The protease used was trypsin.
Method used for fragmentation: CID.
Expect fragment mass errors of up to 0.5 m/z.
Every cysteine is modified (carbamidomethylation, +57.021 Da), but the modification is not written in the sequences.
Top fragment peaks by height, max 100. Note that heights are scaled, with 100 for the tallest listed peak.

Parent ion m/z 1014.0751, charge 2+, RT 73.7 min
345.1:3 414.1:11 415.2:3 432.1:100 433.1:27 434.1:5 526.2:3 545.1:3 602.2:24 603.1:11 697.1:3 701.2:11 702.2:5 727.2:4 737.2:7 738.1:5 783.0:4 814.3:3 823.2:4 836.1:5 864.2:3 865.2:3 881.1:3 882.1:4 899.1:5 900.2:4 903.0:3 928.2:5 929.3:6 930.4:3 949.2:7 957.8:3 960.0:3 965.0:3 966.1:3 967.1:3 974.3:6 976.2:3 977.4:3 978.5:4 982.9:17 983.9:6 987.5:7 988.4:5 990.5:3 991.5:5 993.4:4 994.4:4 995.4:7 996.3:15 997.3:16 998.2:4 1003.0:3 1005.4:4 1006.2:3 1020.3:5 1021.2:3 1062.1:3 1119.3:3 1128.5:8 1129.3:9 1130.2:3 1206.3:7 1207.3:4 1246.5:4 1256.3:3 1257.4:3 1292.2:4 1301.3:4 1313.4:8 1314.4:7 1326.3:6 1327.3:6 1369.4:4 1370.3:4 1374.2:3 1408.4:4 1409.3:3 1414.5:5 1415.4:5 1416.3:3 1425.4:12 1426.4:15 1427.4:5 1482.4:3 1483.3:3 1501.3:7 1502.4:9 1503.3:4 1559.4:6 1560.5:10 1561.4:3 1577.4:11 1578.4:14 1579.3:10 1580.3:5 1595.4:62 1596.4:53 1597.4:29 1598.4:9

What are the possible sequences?
IGELLSTGQISNIVGIPTSK
Assignment confidence: very strong

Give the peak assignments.
432.1 is y4 | 545.1 is y5 | 602.2 is y6 | 701.2 is y7 | 814.3 is y8 | 928.2 is y9 | 1128.5 is y11 | 1256.3 is y12 | 1313.4 is y13 | 1414.5 is y14 | 526.2 is b5 | 899.1 is b9 | 1425.4 is b14 | 1482.4 is b15 | 1595.4 is b16 | 414.1 is y4-H2O | 997.3 is y10-H2O | 881.1 is b9-H2O | 882.1 is b9-NH3 | 994.4 is b10-H2O | 1408.4 is b14-NH3 | 415.2 is y4-H2O M+1 | 433.1 is y4 M+1 | 603.1 is y6 M+1 | 702.2 is y7 M+1 | 1314.4 is y13 M+1 | 1409.3 is b14-NH3 M+1 | 1415.4 is y14 M+1 | 1483.3 is b15 M+1 | 1596.4 is b16 M+1

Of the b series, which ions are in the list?
b5, b9, b14, b15 and b16.

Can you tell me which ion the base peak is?
The signal at m/z 432.1 corresponds to y4, namely the last 4 residues (PTSK), charge 1+.

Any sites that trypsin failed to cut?
Missed cleavages: none.